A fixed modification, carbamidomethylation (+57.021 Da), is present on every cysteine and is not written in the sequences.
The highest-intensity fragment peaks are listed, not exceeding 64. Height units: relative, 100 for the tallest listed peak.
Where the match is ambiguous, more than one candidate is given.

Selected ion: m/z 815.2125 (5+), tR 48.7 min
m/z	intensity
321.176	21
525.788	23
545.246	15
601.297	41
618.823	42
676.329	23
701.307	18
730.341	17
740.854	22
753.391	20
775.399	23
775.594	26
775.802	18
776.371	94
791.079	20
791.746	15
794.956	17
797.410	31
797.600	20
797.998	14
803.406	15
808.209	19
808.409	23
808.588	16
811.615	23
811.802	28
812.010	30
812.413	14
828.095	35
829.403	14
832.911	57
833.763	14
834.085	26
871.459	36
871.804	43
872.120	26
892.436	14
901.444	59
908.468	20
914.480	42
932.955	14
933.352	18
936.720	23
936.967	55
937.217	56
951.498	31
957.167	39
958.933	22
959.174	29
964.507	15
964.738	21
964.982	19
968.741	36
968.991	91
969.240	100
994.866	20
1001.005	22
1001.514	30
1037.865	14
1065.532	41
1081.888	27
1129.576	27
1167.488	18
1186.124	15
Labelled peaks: 525.79: y8 2+ | 618.82: y10 2+ +AD | 676.33: y11 2+ +D | 740.85: y12 2+ +E | 776.37: y13 2+ +A | 832.91: y14 2+ +I | 901.44: y15 2+ +H | 601.30: y15 3+ | 1001.01: y17 2+ +AK | 1065.53: y18 2+ +E | 1129.58: y19 2+ +K | 753.39: y19 3+ | 1186.12: y20 2+ +L | 791.08: y20 3+ | 833.76: y21 3+ +Q | 871.46: y22 3+ +I | 914.48: y23 3+ +E | 957.17: y24 3+ +Q | 994.87: y25 3+ +I | 1037.87: y26 3+ +E | 701.31: b6 | 829.40: b7 +K | 545.25: b9 2+ +ME | 730.34: b12 2+ +IQE | 892.44: y15-H2O 2+ | 811.62: precursor-NH3 5+ | 1001.51: y17 2+ iso1
Candidates, best first: {"AQKDEEKMEIQEIQLKEAKHIAEDADRKYEEVAR picked at isotope +1": 0.80, "AQKDEEKMEIQEIQ(+0.98)LKEAKHIAEDADRKYEEVAR": 0.10}
Either deamidation, or the instrument picked a heavier isotope.
Precursor neutral mass: 4071.026 Da (M+1 peak)

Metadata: Biological source: Homo sapiens. The sample: clinical group: rheumatoid arthritis; material: CD14+ monocytes; method: LC-MS/MS Q Exactive. Digestion protease: trypsin. The method of fragmentation was HCD.